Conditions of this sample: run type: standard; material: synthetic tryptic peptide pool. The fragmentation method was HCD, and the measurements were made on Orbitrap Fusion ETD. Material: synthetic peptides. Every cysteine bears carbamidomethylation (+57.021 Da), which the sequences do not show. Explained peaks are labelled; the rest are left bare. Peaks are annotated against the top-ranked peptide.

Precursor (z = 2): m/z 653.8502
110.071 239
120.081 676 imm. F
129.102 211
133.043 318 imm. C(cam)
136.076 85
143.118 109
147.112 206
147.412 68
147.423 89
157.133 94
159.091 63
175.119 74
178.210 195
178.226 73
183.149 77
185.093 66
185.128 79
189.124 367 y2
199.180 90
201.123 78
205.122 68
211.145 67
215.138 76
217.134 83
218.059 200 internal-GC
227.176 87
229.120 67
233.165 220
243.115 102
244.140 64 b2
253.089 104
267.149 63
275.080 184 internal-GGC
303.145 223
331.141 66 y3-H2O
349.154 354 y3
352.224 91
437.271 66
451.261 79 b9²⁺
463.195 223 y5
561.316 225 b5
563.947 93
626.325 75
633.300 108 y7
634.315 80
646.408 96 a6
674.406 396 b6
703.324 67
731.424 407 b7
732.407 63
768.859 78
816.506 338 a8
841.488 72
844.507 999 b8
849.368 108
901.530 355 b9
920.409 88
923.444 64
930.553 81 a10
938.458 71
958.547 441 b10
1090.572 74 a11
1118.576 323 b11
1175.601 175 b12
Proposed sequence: SRLGFLGLGGCGL
How sure: 99%
Error: -0.4 ppm; Share of listed intensity explained: 62%; Bond coverage: 9 of 12; Observed mass: 1305.686 Da; Cleavage: one end was not made by the enzyme; Order not fixed by the main ion series: S1-R2, L3-F5